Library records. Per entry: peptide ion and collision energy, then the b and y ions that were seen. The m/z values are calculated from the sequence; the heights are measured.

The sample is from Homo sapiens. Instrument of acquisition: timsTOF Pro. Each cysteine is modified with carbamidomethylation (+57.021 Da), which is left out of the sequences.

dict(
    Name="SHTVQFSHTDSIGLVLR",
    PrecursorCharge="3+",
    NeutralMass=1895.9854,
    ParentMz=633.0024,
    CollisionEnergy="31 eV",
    mass_to_charge=np.array([555.817, 570.757, 700.341, 757.493, 836.954, 872.520, 973.568]),
    y=np.array([64, 69, 70, 71, 26, 100, 76]),
    ion=["y10++", "b10++", "b6", "y7", "y15++", "y8", "y9"]
)

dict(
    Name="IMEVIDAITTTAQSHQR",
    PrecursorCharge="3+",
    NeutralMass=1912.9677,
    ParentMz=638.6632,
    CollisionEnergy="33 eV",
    mass_to_charge=np.array([245.132, 303.178, 374.174, 414.210, 440.236, 464.733, 473.243, 515.257, 527.268, 571.799, 586.327, 607.318, 655.327, 664.831, 701.354, 721.373, 726.364, 770.908, 772.391, 806.406, 827.412, 835.429, 900.949, 928.460, 1029.507, 1142.591, 1213.628, 1328.655]),
    y=np.array([25, 20, 28, 24, 35, 22, 33, 22, 16, 23, 14, 16, 20, 35, 19, 35, 43, 47, 23, 7, 66, 26, 21, 45, 100, 14, 12, 21]),
    ion=["b2", "y2", "b3", "y7++", "y3", "y8++", "b4", "y9++", "y4", "y10++", "b5", "y11++", "y5", "y12++", "b6", "y13++", "y6", "y14++", "b7", "b15++", "y7", "y15++", "y16++", "y8", "y9", "y10", "y11", "y12"]
)

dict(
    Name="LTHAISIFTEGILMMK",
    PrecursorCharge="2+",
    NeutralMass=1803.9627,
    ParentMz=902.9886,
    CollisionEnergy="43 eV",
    mass_to_charge=np.array([278.153, 352.198, 423.235, 522.278, 536.319, 623.351, 736.435, 821.426, 922.474, 1069.542, 1269.658, 1283.699, 1382.742, 1396.783, 1453.779]),
    y=np.array([86, 64, 100, 88, 76, 58, 69, 35, 54, 17, 58, 46, 80, 54, 51]),
    ion=["y2", "b3", "b4", "y4", "b5", "b6", "b7", "y7", "y8", "y9", "y11", "b12", "y12", "b13", "y13"]
)

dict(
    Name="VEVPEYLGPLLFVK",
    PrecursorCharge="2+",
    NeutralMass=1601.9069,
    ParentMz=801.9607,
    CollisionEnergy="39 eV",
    mass_to_charge=np.array([229.118, 246.181, 328.187, 393.250, 506.334, 554.282, 619.418, 716.471, 717.345, 773.492, 830.429, 886.576, 887.451, 984.504, 1049.639, 1178.682, 1275.735, 1357.740, 1374.803]),
    y=np.array([26, 35, 21, 22, 21, 22, 6, 23, 19, 100, 17, 39, 19, 5, 76, 12, 77, 11, 16]),
    ion=["b2", "y2", "b3", "y3", "y4", "b5", "y5", "y6", "b6", "y7", "b7", "y8", "b8", "b9", "y9", "y10", "y11", "b12", "y12"]
)

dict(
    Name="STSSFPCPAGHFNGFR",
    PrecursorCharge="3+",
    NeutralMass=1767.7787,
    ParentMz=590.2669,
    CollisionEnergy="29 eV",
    mass_to_charge=np.array([501.749, 581.764, 630.291, 640.320, 695.796, 777.379, 790.857, 905.438, 1002.490]),
    y=np.array([46, 100, 79, 30, 34, 27, 42, 51, 37]),
    ion=["y9++", "y10++", "y11++", "y5", "b13++", "y6", "y14++", "y8", "y9"]
)

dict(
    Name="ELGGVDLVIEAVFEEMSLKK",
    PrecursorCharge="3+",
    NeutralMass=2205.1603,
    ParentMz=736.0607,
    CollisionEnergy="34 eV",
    mass_to_charge=np.array([571.272, 712.379, 761.913, 864.450, 875.968, 982.524, 1011.518, 1025.551, 1096.589, 1110.586, 1310.666]),
    y=np.array([74, 89, 43, 100, 77, 93, 65, 70, 45, 51, 41]),
    ion=["b6", "y12++", "y13++", "y7", "y15++", "y18++", "y8", "b10", "b11", "y9", "y11"]
)

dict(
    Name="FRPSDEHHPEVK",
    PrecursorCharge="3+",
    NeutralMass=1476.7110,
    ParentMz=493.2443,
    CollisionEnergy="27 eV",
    mass_to_charge=np.array([246.181, 472.277, 503.728, 603.289, 609.336, 616.776, 666.310, 732.331, 746.394, 869.390, 990.464, 1006.449]),
    y=np.array([60, 41, 84, 100, 40, 88, 82, 60, 32, 90, 50, 37]),
    ion=["y2", "y4", "b8++", "b5", "y5", "b10++", "b11++", "b6", "y6", "b7", "y8", "b8"]
)

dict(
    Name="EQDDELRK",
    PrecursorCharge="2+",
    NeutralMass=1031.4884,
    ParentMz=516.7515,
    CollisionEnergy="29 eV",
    mass_to_charge=np.array([303.214, 416.298, 545.341, 660.367, 775.394, 903.453]),
    y=np.array([69, 56, 63, 100, 65, 21]),
    ion=["y2", "y3", "y4", "y5", "y6", "y7"]
)

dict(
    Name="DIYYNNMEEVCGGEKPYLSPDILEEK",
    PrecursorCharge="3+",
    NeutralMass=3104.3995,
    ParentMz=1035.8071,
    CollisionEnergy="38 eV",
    mass_to_charge=np.array([518.282, 555.245, 652.343, 669.288, 783.331, 843.446, 914.371, 917.948, 930.478, 1032.004, 1043.562, 1096.525, 1206.625, 1219.067, 1276.088, 1303.678, 1357.620, 1415.633]),
    y=np.array([82, 100, 79, 42, 42, 55, 48, 73, 29, 61, 48, 67, 15, 36, 50, 33, 46, 15]),
    ion=["y4", "b4", "y11++", "b5", "b6", "y7", "b7", "y16++", "y8", "y18++", "y9", "y19++", "y10", "y21++", "y22++", "y11", "y23++", "b24++"]
)

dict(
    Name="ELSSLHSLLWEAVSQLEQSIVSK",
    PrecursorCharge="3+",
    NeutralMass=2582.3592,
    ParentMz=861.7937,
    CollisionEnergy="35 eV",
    mass_to_charge=np.array([333.213, 452.261, 533.329, 559.806, 583.814, 648.335, 661.388, 683.854, 733.388, 754.373, 776.904, 790.430, 840.933, 867.457, 897.475, 903.515, 980.541, 1031.573, 1069.542, 1118.605, 1166.620, 1288.711, 1366.700, 1465.769]),
    y=np.array([44, 56, 68, 60, 5, 70, 52, 78, 100, 69, 86, 39, 81, 23, 87, 44, 38, 56, 29, 50, 16, 12, 5, 11]),
    ion=["y3", "y8++", "y5", "y10++", "b10++", "b11++", "y6", "b12++", "b13++", "b7", "b14++", "y7", "b15++", "b8", "b16++", "y8", "b9", "y9", "b19++", "y10", "b10", "y12", "b12", "b13"]
)

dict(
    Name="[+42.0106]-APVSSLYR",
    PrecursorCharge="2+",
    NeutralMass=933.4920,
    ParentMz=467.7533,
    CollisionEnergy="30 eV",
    mass_to_charge=np.array([310.176, 397.208, 484.240, 597.324, 625.330, 760.388]),
    y=np.array([96, 45, 30, 54, 45, 100]),
    ion=["b3", "b4", "b5", "b6", "y5", "b7"]
)

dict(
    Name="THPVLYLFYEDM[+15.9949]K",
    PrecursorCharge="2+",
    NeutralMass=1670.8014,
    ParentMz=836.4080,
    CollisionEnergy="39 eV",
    mass_to_charge=np.array([239.114, 294.148, 548.319, 701.281, 824.466, 848.349, 961.434, 1124.497]),
    y=np.array([100, 59, 35, 81, 36, 35, 58, 64]),
    ion=["b2", "y2", "b5", "y5", "b7", "y6", "y7", "y8"]
)

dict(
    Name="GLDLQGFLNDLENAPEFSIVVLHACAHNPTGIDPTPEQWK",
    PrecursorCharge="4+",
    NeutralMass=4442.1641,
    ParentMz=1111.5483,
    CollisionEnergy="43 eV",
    mass_to_charge=np.array([527.282, 557.282, 687.346, 731.372, 844.456, 845.913, 885.446, 958.499, 1000.473, 1170.579, 1185.587, 1315.653, 1472.227]),
    y=np.array([38, 64, 57, 65, 45, 43, 51, 40, 70, 17, 100, 35, 89]),
    ion=["b5", "y9++", "y5", "b7", "b8", "y15++", "y7", "b9", "y8", "y10", "y21++", "b12", "y26++"]
)